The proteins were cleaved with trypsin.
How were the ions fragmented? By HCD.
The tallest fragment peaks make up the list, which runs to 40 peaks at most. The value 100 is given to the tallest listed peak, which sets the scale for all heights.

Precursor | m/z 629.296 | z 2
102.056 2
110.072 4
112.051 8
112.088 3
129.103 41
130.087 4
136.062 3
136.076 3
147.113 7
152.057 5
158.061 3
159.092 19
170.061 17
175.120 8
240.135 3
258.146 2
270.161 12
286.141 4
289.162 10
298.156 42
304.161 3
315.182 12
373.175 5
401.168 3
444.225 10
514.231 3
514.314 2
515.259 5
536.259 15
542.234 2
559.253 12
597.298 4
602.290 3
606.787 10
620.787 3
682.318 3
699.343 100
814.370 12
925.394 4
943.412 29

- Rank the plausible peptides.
  WKEDPSPENR
ID confidence: 99%

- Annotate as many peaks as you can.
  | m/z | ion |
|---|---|
| 175.120 | y1 |
| 289.162 | y2 |
| 515.259 | y4 |
| 602.290 | y5 |
| 699.343 | y6 |
| 814.370 | y7 |
| 943.412 | y8 |
| 536.259 | y9^2 |
| 315.182 | b2 |
| 444.225 | b3 |
| 559.253 | b4 |
| 682.318 | y6-NH3 |
| 925.394 | y8-H2O |
| 298.156 | b2-NH3 |
| 620.787 | parent-NH3^2 |
| 240.135 | KE-H2O internal |
| 258.146 | KE internal |
| 373.175 | KED internal |
| 102.056 | imm E |
| 112.088 | imm R-NH3 |
| 159.092 | imm W |